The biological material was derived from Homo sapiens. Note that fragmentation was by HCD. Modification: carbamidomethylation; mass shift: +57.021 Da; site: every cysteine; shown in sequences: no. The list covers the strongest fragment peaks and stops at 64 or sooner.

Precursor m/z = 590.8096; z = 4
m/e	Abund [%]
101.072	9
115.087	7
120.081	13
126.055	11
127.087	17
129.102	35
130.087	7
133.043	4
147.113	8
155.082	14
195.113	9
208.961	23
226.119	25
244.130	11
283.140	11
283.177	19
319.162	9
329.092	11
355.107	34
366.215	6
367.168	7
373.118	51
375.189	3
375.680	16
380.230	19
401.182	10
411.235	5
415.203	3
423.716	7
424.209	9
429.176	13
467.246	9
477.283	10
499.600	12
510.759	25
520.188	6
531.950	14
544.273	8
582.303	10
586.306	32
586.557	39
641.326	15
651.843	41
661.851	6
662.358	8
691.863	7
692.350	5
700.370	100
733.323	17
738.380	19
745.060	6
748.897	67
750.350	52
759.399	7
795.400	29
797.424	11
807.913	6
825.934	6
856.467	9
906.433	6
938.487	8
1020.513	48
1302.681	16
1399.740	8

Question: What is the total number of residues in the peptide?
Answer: Its length is 24 residues.

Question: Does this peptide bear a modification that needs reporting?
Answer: No, there is none to report.

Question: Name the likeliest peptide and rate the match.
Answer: QGGNKPQGPPPPGKPQGPPPQGDK
Confidence in the match: 99%

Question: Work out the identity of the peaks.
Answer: 147.113 is y(1) +K, 319.162 is y(3) +GD, 544.273 is y(5) +PQ, 641.326 is y(6) +P, 738.380 is y(7) +P, 795.400 is y(8) +G, 1020.513 is y(10) +PQ, 510.759 is y(10)++, 1302.681 is y(13) +PGK, 651.843 is y(13)++, 1399.740 is y(14) +P, 700.370 is y(14)++, 467.246 is y(14)+++, 748.897 is y(15)++ +P, 499.600 is y(15)+++, 797.424 is y(16)++ +P, 531.950 is y(16)+++, 825.934 is y(17)++ +G, 938.487 is y(19)++ +PQ, 582.303 is b(6), 129.102 is y(1)-H2O, 130.087 is y(1)-NH3, 244.130 is y(2)-H2O, 906.433 is y(9)-NH3, 691.863 is y(14)-NH3++, 283.140 is b(6)-NH3++, 692.350 is b(7)-H2O, 750.350 is b(8)-NH3, 375.189 is b(8)-H2O++, 375.680 is b(8)-NH3++, 423.716 is b(9)-H2O++, 424.209 is b(9)-NH3++, 661.851 is b(14)-H2O++, 101.072 is a(1), 586.306 is precursor-H2O++++, 586.557 is precursor-NH3++++, 127.087 is int(GP-CO), 155.082 is int(GP), 195.113 is int(PP), 226.119 is int(PQ), 283.177 is int(PGK), 380.230 is int(PPGK), 411.235 is int(KPQG), 477.283 is int(PPPGK), 662.358 is b(14)-H2O++ iso1

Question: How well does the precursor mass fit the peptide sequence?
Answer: m/z calculated: 590.8081. Resulting error: +2.5 ppm.

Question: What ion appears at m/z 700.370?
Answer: That's y(14)++ at m/z 700.370, in other words the last 14 residues (PPGKPQGPPPQGDK), charge 2+.

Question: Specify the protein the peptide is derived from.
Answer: Basic salivary proline-rich protein 2 (PRB2, P02812), residues 84 to 107; the same sequence is also encoded elsewhere (other genes: 1).